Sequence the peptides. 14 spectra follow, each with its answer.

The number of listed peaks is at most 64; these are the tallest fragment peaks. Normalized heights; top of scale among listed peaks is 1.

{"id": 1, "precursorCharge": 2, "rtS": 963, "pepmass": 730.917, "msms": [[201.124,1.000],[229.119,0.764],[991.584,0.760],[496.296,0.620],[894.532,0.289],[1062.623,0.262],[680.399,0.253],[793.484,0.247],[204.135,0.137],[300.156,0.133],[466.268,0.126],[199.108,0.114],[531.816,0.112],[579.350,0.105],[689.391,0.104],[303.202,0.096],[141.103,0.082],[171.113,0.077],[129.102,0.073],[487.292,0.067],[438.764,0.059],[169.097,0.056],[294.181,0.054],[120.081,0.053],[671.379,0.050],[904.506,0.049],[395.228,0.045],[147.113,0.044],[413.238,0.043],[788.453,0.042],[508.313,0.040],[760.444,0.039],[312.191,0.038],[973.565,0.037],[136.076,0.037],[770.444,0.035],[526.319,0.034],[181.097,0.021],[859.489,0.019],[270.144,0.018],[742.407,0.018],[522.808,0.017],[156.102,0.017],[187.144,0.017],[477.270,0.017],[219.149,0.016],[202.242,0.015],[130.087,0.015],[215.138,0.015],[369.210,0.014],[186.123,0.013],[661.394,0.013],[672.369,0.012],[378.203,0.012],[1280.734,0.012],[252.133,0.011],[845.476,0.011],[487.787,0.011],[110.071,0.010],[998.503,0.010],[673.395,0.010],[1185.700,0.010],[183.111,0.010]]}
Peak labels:
147.113 y1
204.135 y2
303.202 y3
466.268 y4
579.350 y5
680.399 y6
793.484 y7
894.532 y8
991.584 y9
496.296 y9^2+
1062.623 y10
531.816 y10^2+
171.113 b1
129.102 y1-H2O
130.087 y1-NH3
186.123 y2-H2O
438.764 y8-H2O^2+
973.565 y9-H2O
487.292 y9-H2O^2+
487.787 y9-NH3^2+
522.808 y10-H2O^2+
141.103 int(AP-CO)
169.097 int(AP)
181.097 int(PT-H2O)
187.144 int(TL-CO)
199.108 int(PT)
201.124 int(DI-CO)
215.138 int(TL)
229.119 int(DI)
252.133 int(APT-H2O)
270.144 int(APT)
294.181 int(PTL-H2O)
300.156 int(DIA)
312.191 int(PTL)
378.203 int(TLY)
413.238 int(PTLT)
477.270 int(TLYV)
689.391 int(PTLTLY)
136.076 imm(Y)
Candidate: [+42.0106]-KDIAPTLTLYVGK (fairly high, 90%)
Mods: acetylation on the N-terminus
Backbone bonds with an ion: 11 of 12

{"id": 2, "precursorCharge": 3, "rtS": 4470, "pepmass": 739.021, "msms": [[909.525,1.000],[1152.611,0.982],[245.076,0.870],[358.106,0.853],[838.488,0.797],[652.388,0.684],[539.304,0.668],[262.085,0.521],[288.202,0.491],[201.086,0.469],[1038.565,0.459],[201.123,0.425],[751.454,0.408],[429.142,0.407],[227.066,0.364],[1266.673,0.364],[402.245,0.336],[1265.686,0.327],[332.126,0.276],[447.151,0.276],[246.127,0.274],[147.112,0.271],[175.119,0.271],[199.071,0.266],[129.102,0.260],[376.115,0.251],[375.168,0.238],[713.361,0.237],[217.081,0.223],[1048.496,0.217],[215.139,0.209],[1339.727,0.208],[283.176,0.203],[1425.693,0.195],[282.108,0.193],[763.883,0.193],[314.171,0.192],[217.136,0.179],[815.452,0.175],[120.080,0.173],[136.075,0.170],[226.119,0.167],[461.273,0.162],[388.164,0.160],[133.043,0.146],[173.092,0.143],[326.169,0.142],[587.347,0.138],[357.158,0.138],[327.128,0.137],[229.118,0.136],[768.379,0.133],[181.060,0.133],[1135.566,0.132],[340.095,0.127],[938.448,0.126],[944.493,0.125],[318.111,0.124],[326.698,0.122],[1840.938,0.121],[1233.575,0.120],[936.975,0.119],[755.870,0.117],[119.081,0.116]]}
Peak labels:
175.119 y1
288.202 y2
402.245 y3
539.304 y4
652.388 y5
326.698 y5^2+
751.454 y6
838.488 y7
909.525 y8
1038.565 y9
1152.611 y10
1265.686 y11
713.361 y12^2+
763.883 y13^2+
245.076 b2
376.115 b3
447.151 b4
227.066 b2-H2O
358.106 b3-H2O
429.142 b4-H2O
217.081 a2
173.092 int(AE-CO)
201.086 int(AE)
215.139 int(LT)
262.085 int(TC[+57.0215])
314.171 int(AEL)
318.111 int(DMA)
332.126 int(MAE)
357.158 int(LTC[+57.0215]-H2O)
375.168 int(LTC[+57.0215])
388.164 int(C[+57.0215]LN)
133.043 imm(C(cam))
Candidate: EDMAELTC[+57.0215]LNEASVLHNLR (high, 99%)
Mods: carbamidomethylation on C8
Backbone bonds with an ion: 16 of 18

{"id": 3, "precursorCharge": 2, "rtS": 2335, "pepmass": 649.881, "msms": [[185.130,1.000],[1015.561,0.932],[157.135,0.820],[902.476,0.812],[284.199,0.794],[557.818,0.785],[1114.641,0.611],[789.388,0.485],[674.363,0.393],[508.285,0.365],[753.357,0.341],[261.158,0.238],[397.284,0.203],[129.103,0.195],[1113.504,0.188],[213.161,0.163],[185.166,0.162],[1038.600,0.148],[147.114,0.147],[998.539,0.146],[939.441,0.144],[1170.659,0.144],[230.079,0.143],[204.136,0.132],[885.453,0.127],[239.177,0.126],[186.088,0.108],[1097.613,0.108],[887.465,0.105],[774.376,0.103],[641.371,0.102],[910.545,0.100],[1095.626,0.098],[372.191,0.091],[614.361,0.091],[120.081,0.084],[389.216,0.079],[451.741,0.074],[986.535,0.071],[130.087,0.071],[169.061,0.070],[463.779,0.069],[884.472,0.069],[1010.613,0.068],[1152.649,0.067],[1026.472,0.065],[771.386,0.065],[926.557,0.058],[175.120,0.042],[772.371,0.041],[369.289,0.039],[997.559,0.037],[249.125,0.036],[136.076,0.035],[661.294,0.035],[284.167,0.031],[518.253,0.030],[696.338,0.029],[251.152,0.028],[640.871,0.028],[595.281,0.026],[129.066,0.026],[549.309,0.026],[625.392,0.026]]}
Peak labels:
147.114 y1
204.136 y2
261.158 y3
389.216 y4
674.363 y6
789.388 y7
902.476 y8
451.741 y8^2+
1015.561 y9
508.285 y9^2+
557.818 y10^2+
614.361 y11^2+
185.130 b2
284.199 b3
397.284 b4
625.392 b6
910.545 b8
1038.600 b9
1095.626 b10
1152.649 b11
129.103 y1-H2O
130.087 y1-NH3
372.191 y4-NH3
771.386 y7-H2O
772.371 y7-NH3
884.472 y8-H2O
885.453 y8-NH3
997.559 y9-H2O
998.539 y9-NH3
1097.613 y10-NH3
549.309 y10-NH3^2+
157.135 a2
369.289 a4
1010.613 a9
640.871 prec-H2O^2+
641.371 prec-NH3^2+
185.166 int(IV-CO)
186.088 int(QG)
213.161 int(IV)
Candidate: AIVLLDREQGGK (high, 99%)
Mods: none
Backbone bonds with an ion: 10 of 11
Organism: Homo sapiens

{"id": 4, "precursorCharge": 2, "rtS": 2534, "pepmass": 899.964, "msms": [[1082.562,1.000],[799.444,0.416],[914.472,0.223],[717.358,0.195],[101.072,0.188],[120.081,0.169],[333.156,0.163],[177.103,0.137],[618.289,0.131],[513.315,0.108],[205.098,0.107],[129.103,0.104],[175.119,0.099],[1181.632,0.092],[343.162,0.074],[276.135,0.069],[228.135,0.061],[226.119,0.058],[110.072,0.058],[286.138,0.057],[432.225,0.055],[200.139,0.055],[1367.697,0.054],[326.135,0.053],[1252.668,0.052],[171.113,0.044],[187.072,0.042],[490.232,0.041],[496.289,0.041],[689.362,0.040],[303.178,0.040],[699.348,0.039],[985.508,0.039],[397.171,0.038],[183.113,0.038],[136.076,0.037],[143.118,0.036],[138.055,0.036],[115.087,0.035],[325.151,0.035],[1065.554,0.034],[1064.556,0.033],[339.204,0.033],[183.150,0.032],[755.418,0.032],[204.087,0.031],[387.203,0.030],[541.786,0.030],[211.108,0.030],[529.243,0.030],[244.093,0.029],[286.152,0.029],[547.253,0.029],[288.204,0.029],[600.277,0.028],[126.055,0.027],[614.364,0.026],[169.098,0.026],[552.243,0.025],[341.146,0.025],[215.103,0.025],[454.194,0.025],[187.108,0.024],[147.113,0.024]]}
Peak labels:
175.119 y1
303.178 y2
513.315 y4
614.364 y5
799.444 y7
914.472 y8
985.508 y9
1082.562 y10
541.786 y10^2+
1181.632 y11
1252.668 y12
1367.697 y13
205.098 b2
333.156 b3
432.225 b4
547.253 b5
618.289 b6
717.358 b7
286.152 y2-NH3
496.289 y4-NH3
1064.556 y10-H2O
529.243 b5-H2O
600.277 b6-H2O
699.348 b7-H2O
177.103 a2
689.362 a7
143.118 int(AV-CO)
169.098 int(PA)
171.113 int(AV)
187.072 int(DA)
187.108 int(VD-CO)
200.139 int(QV-CO)
215.103 int(VD)
228.135 int(QV)
244.093 int(AN[+0.9840]G)
276.135 int(FQ)
286.138 int(VDA)
339.204 int(PIQ)
341.146 int(PAN[+0.9840]G)
343.162 int(QVD)
490.232 int(FQVD)
101.072 imm(Q)
120.081 imm(F)
1065.554 y10-H2O isotope
Candidate: GFQVDAVPAN[+0.9840]GQTPIQR (high, 98%)
Mods: deamidation on N10
Backbone bonds with an ion: 13 of 16
Organism: Homo sapiens

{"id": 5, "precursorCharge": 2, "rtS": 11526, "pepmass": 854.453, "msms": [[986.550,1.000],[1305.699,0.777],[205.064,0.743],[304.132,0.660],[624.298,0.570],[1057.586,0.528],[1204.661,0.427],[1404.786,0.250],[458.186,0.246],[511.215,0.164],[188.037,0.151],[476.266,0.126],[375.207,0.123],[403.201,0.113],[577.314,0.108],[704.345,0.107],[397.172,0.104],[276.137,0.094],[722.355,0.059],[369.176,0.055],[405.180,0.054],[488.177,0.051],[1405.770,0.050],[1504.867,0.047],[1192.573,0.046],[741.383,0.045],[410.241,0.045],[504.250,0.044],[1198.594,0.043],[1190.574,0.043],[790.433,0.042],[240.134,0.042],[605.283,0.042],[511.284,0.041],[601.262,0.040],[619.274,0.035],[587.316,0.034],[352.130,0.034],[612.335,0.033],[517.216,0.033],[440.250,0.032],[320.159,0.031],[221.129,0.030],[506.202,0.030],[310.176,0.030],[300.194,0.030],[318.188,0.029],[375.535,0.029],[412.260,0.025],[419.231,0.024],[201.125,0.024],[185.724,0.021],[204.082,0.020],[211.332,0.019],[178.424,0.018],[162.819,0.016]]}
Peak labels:
476.266 y4
577.314 y5
790.433 y7
986.550 y9
1057.586 y10
1204.661 y11
1305.699 y12
1404.786 y13
205.064 b2
304.132 b3
403.201 b4
504.250 b5
722.355 b7
240.134 b3-CH4SO
440.250 b5-CH4SO
587.316 b6-CH4SO
704.345 b7-H2O
276.137 a3
375.207 a4
201.125 int(VT)
300.194 int(VVT)
320.159 int(TFA)
410.241 int(PVNV)
419.231 int(VTFA)
511.284 int(PVNVT)
612.335 int(PVNVTT)
Candidate: GM[+15.9949]VVTFAPVNVTTEVK (high, 99%)
Mods: oxidation on M2
Backbone bonds with an ion: 9 of 15

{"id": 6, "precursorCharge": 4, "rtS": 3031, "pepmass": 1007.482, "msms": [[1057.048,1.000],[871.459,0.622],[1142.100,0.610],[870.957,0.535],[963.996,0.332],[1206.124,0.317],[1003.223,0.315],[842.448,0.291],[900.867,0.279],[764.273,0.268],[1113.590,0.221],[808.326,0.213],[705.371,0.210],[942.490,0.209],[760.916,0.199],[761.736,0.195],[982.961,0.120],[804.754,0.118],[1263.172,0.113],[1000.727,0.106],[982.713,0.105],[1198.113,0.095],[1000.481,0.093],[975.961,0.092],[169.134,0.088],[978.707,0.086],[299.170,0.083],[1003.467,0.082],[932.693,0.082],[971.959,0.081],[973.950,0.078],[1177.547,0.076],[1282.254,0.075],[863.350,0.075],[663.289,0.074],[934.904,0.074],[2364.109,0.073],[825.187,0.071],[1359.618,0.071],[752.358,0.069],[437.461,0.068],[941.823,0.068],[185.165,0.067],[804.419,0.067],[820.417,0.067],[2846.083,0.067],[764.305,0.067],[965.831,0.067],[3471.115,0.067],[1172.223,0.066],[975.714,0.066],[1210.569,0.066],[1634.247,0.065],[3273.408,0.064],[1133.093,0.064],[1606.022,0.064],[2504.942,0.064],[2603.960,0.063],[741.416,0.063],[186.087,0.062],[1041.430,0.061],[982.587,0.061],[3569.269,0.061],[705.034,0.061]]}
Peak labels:
760.916 y13^2+
842.448 y14^2+
870.957 y15^2+
963.996 y16^2+
1057.048 y18^2+
705.034 y18^3+
1113.590 y19^2+
1142.100 y20^2+
761.736 y20^3+
1206.124 y21^2+
804.419 y21^3+
941.823 y25^3+
1133.093 y20-H2O^2+
1003.223 prec-NH3^4+
186.087 int(QG)
299.170 int(GQL)
804.754 y21^3+ isotope
871.459 y15^2+ isotope
1003.467 prec-NH3^4+ isotope
Candidate: SC[+57.0215]QGDSGGPVVC[+57.0215]NGQLQGIVSWGYGC[+57.0215]AQKRRPGVYTK (fairly high, 90%)
Mods: carbamidomethylation on C2, carbamidomethylation on C12 and carbamidomethylation on C26
Backbone bonds with an ion: 9 of 36
Organism: Homo sapiens

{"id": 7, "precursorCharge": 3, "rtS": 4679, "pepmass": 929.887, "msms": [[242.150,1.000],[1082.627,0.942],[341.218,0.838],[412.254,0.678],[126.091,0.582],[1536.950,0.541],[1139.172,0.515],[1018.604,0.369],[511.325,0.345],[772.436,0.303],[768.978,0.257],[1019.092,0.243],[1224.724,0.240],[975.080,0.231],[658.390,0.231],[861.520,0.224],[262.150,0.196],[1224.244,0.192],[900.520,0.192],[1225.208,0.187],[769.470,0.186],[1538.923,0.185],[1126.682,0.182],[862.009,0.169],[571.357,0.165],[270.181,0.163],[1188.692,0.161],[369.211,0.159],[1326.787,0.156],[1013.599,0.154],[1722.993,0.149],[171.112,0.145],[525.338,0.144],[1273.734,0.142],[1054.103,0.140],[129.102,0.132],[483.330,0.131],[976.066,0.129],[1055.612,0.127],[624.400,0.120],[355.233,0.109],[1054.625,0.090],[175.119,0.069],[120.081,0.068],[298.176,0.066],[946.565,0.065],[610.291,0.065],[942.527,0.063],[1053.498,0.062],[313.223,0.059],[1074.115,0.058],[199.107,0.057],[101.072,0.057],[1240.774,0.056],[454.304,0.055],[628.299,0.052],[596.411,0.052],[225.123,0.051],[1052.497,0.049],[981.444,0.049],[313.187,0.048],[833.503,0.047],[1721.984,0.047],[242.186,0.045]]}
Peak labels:
175.119 y1
262.150 y2
571.357 y5
658.390 y6
772.436 y7
900.520 y8
1013.599 y9
1126.682 y10
1326.787 y12
1536.950 y14
768.978 y14^2+
861.520 y16^2+
946.565 y18^2+
975.080 y19^2+
1018.604 y20^2+
1054.103 y21^2+
1082.627 y22^2+
1139.172 y23^2+
1188.692 y24^2+
1224.244 y25^2+
1273.734 y26^2+
242.150 b2
341.218 b3
171.112 b3^2+
412.254 b4
511.325 b5
624.400 b6
1074.115 y22-NH3^2+
225.123 b2-NH3
313.223 a3
483.330 a5
596.411 a6
242.186 int(LK)
270.181 int(VAV)
298.176 int(PLS)
101.072 imm(Q)
Candidate: [+42.0106]-AKVAVLGASGGIGQPLSLLLKNSPLVSR (high, 98%)
Mods: acetylation on the N-terminus
Backbone bonds with an ion: 20 of 27
Organism: Homo sapiens

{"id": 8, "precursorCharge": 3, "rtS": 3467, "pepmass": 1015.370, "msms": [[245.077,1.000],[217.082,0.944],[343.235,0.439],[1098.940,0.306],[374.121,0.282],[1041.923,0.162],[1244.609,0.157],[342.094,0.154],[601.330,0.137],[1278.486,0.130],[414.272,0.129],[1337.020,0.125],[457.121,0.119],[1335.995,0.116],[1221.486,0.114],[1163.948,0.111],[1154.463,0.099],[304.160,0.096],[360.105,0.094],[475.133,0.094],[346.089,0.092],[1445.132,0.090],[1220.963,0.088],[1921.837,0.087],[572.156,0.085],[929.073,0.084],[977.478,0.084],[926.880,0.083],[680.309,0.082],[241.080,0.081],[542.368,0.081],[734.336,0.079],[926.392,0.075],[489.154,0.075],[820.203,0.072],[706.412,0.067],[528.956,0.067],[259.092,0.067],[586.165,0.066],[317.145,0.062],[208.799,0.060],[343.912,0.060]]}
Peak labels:
343.235 y3
414.272 y4
542.368 y5
1244.609 y11
926.392 y16^2+
1098.940 y19^2+
1220.963 y21^2+
1278.486 y22^2+
1335.995 y23^2+
245.077 b2
374.121 b3
489.154 b4
1154.463 y20-H2O^2+
586.165 b5-H2O
217.082 a2
241.080 int(EE-H2O)
259.092 int(EE)
342.094 int(EDD-H2O)
346.089 int(DDD)
360.105 int(EDD)
475.133 int(EDDD)
Candidate: DEEDDDEDDDDDDFDDEEAEEKAPVK (fairly high, 90%)
Mods: none
Backbone bonds with an ion: 10 of 25
Organism: Homo sapiens

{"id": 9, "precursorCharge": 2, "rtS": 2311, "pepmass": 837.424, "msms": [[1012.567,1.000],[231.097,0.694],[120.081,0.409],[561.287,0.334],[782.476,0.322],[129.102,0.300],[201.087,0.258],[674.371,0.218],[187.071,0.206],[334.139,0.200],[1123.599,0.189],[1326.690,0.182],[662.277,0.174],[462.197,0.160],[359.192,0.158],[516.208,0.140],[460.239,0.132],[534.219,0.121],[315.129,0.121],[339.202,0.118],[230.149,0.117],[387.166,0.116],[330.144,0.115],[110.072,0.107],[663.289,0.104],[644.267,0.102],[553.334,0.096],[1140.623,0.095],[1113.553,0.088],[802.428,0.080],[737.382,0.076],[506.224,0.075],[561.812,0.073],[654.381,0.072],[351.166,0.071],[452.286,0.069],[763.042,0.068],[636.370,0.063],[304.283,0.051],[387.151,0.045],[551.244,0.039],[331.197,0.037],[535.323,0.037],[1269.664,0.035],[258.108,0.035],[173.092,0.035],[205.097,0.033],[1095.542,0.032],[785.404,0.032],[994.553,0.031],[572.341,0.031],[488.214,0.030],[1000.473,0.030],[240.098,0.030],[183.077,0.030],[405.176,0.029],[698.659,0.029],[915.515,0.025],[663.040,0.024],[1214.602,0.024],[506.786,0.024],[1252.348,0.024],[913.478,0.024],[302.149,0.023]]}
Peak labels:
231.097 y2
359.192 y3
460.239 y4
561.287 y5
674.371 y6
802.428 y7
915.515 y8
1012.567 y9
506.786 y9^2+
1140.623 y10
1269.664 y11
1326.690 y12
737.382 y13^2+
201.087 b2
405.176 b4
534.219 b5
662.277 b6
1000.473 b9
1113.553 b10
1214.602 b11
785.404 y7-NH3
994.553 y9-H2O
1123.599 y10-NH3
561.812 y10-H2O^2+
183.077 b2-H2O
330.144 b3-H2O
387.166 b4-H2O
516.208 b5-H2O
644.267 b6-H2O
1095.542 b10-H2O
173.092 a2
506.224 a5
187.071 int(GE)
205.097 int(FG)
230.149 int(TK)
240.098 int(EQ-H2O)
258.108 int(EQ)
315.129 int(GEQ)
331.197 int(TTK)
334.139 int(FGE)
339.202 int(QPL)
452.286 int(PLQL)
462.197 int(FGEQ)
553.334 int(PLQLT)
654.381 int(PLQLTT)
120.081 imm(F)
Candidate: EAFGEQPLQLTTKPD (high, 99%)
Mods: none
Backbone bonds with an ion: 12 of 14
Organism: Homo sapiens

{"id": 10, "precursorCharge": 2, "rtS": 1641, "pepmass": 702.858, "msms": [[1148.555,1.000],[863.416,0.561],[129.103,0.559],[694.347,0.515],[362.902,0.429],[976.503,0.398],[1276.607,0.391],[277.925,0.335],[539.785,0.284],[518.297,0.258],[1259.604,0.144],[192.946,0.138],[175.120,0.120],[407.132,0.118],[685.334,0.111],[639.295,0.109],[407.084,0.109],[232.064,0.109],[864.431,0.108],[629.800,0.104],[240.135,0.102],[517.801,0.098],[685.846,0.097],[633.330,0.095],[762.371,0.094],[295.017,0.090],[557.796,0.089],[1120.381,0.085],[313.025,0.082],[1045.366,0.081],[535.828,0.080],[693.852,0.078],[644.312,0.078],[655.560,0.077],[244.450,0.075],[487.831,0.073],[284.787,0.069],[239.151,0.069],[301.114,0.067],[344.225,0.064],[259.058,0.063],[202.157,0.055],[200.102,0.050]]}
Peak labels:
175.120 y1
518.297 y4
633.330 y5
762.371 y6
863.416 y7
976.503 y8
1148.555 y10
1276.607 y11
629.800 y11-H2O^2+
239.151 b2-H2O
240.135 b2-NH3
693.852 prec-H2O^2+
694.347 prec-NH3^2+
Candidate: KQGDITEDETIR (high, 99%)
Mods: none
Backbone bonds with an ion: 8 of 11
Organism: Homo sapiens

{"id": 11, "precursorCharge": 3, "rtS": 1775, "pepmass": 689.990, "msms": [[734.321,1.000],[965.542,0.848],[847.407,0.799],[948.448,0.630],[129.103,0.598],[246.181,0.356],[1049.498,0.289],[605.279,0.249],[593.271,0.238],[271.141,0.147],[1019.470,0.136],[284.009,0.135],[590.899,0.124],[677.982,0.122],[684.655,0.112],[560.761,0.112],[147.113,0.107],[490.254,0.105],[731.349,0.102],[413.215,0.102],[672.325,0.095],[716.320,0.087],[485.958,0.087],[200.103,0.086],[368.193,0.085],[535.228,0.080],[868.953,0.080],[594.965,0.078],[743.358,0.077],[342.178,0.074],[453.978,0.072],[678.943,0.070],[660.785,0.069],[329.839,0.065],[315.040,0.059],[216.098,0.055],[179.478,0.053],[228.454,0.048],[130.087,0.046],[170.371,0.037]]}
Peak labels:
147.113 y1
246.181 y2
490.254 y4
605.279 y5
734.321 y6
847.407 y7
948.448 y8
1049.498 y9
731.349 b7
1019.470 b10
560.761 b11^2+
130.087 y1-NH3
716.320 y6-H2O
660.785 y12-NH3^2+
129.103 a2
216.098 int(NT)
Candidate: GVKESTESSNTTIEDEDVK (high, 99%)
Mods: none
Backbone bonds with an ion: 9 of 18
Organism: Homo sapiens

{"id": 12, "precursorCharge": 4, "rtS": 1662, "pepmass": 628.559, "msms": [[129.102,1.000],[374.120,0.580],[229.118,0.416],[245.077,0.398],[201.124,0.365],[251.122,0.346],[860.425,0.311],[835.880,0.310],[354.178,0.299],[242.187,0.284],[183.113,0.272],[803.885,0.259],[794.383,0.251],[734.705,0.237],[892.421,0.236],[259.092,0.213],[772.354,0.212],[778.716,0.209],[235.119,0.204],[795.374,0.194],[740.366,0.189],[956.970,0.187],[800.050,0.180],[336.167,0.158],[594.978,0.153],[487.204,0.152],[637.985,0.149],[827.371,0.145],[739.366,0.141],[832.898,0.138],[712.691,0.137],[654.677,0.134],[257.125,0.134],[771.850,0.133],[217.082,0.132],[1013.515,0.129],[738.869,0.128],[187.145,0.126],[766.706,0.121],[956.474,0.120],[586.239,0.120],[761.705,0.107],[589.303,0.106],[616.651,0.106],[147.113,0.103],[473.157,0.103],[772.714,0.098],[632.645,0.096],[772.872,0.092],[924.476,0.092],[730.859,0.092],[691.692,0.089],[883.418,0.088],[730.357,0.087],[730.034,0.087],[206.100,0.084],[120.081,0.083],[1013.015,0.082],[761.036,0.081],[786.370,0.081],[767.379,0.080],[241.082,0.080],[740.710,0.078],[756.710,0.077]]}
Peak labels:
257.125 y2
354.178 y3
771.850 y13^2+
835.880 y14^2+
892.421 y15^2+
956.474 y16^2+
637.985 y16^3+
1013.015 y17^2+
761.705 y19^3+
800.050 y20^3+
229.118 b2
487.204 b4
336.167 y3-H2O
803.885 y14-CH4SO^2+
827.371 y14-NH3^2+
860.425 y15-CH4SO^2+
883.418 y15-H2O^2+
924.476 y16-CH4SO^2+
201.124 a2
374.120 int(DEE)
772.354 y13^2+ isotope
956.970 y16^2+ isotope
1013.515 y17^2+ isotope
Candidate: LDEELKIQAQEDREKGQM[+15.9949]PHT (fairly high, 90%)
Mods: oxidation on M18
Backbone bonds with an ion: 9 of 20
Organism: Homo sapiens

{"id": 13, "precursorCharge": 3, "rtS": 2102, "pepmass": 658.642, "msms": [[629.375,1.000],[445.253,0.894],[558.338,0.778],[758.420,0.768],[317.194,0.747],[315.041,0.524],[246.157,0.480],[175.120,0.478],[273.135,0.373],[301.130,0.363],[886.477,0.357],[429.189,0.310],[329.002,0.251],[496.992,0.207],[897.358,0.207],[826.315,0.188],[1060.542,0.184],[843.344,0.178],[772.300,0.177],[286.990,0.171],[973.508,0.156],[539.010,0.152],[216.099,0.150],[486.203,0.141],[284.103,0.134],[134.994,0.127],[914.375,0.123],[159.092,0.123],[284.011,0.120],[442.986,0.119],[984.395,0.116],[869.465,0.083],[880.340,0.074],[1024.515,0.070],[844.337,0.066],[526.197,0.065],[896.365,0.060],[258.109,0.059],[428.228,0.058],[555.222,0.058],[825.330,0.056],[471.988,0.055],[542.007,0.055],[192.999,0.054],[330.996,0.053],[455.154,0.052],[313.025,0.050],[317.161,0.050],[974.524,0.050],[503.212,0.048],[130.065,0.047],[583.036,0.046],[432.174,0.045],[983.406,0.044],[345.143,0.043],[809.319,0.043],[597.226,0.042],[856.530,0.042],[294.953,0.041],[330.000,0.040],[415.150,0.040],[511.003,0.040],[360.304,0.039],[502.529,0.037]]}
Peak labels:
175.120 y1
246.157 y2
317.194 y3
445.253 y4
558.338 y5
629.375 y6
758.420 y7
886.477 y8
973.508 y9
1060.542 y10
301.130 b2
429.189 b3
772.300 b8
843.344 b9
914.375 b10
428.228 y4-NH3
284.103 b2-NH3
825.330 b9-H2O
826.315 b9-NH3
896.365 b10-H2O
897.358 b10-NH3
983.406 b11-H2O
273.135 a2
216.099 int(SQ)
258.109 int(QE)
345.143 int(SQE)
432.174 int(SSQE)
159.092 imm(W)
Candidate: NWQGGGGDAASSQEALQAAR (high, 99%)
Mods: none
Backbone bonds with an ion: 14 of 19
Organism: Homo sapiens

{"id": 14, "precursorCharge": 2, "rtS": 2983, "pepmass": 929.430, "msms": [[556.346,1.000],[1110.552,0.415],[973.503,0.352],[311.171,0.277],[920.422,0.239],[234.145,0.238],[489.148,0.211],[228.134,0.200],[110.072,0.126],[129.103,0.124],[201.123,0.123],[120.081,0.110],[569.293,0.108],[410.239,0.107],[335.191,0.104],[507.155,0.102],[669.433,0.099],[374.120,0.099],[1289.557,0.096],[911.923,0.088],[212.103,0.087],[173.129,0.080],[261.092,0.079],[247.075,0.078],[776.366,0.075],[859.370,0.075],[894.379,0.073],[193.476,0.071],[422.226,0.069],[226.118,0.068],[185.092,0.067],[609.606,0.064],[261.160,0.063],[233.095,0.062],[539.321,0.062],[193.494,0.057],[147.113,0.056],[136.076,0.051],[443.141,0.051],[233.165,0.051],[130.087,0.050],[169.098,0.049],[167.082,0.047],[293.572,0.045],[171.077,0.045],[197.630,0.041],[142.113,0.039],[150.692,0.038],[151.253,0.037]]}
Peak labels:
147.113 y1
234.145 y2
335.191 y3
422.226 y4
569.293 y5
973.503 y9
1110.552 y10
261.092 b2
507.155 b4
1289.557 b11
129.103 y1-H2O
130.087 y1-NH3
374.120 b3-H2O
489.148 b4-H2O
233.095 a2
920.422 prec-H2O^2+
173.129 int(SL-CO)
201.123 int(SL)
233.165 int(LF-CO)
247.075 int(MD)
261.160 int(LF)
110.072 imm(H)
120.081 imm(F)
Candidate: EMMDLQHGSLFFSTSK (high, 99%)
Mods: none
Backbone bonds with an ion: 9 of 15
Organism: Homo sapiens

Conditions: The origin of the sample is Homo sapiens. Peptide fragmentation: HCD.